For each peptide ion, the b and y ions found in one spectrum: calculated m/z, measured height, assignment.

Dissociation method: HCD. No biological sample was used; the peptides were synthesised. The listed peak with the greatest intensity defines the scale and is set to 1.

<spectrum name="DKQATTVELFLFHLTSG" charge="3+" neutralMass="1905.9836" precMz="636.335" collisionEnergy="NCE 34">
<mzs>163.071 372.188 437.219 443.225 493.761 514.262 544.273 645.320 661.330 682.366 744.389 765.901 774.414 822.443 873.431 921.483 986.515 1034.567</mzs>
<intensities>1.00 0.24 0.28 0.23 0.09 0.49 0.26 0.47 0.59 0.10 0.35 0.11 0.47 0.11 0.82 0.57 0.30 0.14</intensities>
<label>"y2" "b3" "b8²⁺" "b4" "b9²⁺" "y5" "b5" "b6" "y6" "y12²⁺" "b7" "b13²⁺" "y7" "b14²⁺" "b8" "y8" "b9" "y9"</label>
</spectrum>

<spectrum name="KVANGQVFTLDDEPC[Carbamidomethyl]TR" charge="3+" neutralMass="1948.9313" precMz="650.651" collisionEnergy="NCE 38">
<mzs>175.119 267.129 276.167 299.208 413.251 436.197 533.250 598.331 662.293 697.399 777.320 844.468 892.346 945.515 1005.431 1106.478 1253.547</mzs>
<intensities>0.50 0.05 0.11 0.04 0.04 0.12 1.00 0.25 0.39 0.30 0.32 0.07 0.39 0.08 0.15 0.15 0.05</intensities>
<label>"y1" "y4²⁺" "y2" "b3" "b4" "y3" "y4" "b6" "y5" "b7" "y6" "b8" "y7" "b9" "y8" "y9" "y10"</label>
</spectrum>

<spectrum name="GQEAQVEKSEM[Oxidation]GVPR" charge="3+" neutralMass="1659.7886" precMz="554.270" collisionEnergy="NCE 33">
<mzs>175.119 186.087 272.172 288.152 315.130 371.240 386.167 396.189 428.262 460.237 514.226 524.758 574.292 575.297 613.294 638.322 673.840 704.340 738.362 742.337 743.846 791.372 919.467 957.464 1048.509 1086.506 1147.578</mzs>
<intensities>0.05 1.00 0.41 0.02 0.25 0.03 0.07 0.02 0.22 0.31 0.02 0.33 0.56 0.23 0.01 0.27 0.58 0.09 0.60 0.01 0.01 0.36 0.18 0.01 0.18 0.01 0.08</intensities>
<label>"y1" "b2" "y2" "y5²⁺" "b3" "y3" "b4" "y7²⁺" "y4" "y8²⁺" "b5" "y9²⁺" "y10²⁺" "y5" "b6" "y11²⁺" "y12²⁺" "y6" "y13²⁺" "b7" "b14²⁺" "y7" "y8" "b9" "y9" "b10" "y10"</label>
</spectrum>

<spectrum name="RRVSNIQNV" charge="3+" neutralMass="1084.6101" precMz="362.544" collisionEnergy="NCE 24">
<mzs>118.086 232.129 307.180 363.722 427.751 484.773 726.437</mzs>
<intensities>0.11 0.06 0.42 0.98 1.00 0.94 0.02</intensities>
<label>"y1" "y2" "b5²⁺" "b6²⁺" "b7²⁺" "b8²⁺" "b6"</label>
</spectrum>